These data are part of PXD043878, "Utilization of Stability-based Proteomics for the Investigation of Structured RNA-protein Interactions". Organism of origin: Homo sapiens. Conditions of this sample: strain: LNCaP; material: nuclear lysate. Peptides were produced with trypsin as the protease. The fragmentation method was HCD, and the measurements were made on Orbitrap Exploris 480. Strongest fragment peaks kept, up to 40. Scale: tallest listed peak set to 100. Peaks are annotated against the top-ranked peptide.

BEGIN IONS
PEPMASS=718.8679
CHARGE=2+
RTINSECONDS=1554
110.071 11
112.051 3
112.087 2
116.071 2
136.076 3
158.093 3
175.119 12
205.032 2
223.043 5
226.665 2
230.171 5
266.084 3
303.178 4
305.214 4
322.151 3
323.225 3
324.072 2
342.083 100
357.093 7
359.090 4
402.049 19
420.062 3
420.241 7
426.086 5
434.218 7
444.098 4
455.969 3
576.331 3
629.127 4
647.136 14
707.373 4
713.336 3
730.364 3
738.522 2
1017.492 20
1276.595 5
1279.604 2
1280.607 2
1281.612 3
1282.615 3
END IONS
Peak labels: 175.12 y1 +R | 730.36 y6 | 1017.49 y9 +GVM | 420.24 b1 +[TMTpro]-N[Deamidated] | 576.33 b3 +GV | 707.37 b4 +M | 158.09 y1-NH3 | 713.34 y6-NH3 | 322.15 int. PSH | 110.07 imm H | 112.09 imm R-NH3 | 305.21 cleaved tag
Best match: [TMTpro]-N[Deamidated]GVMPSHFSR (0.60)
Observed mass: 1435.721 Da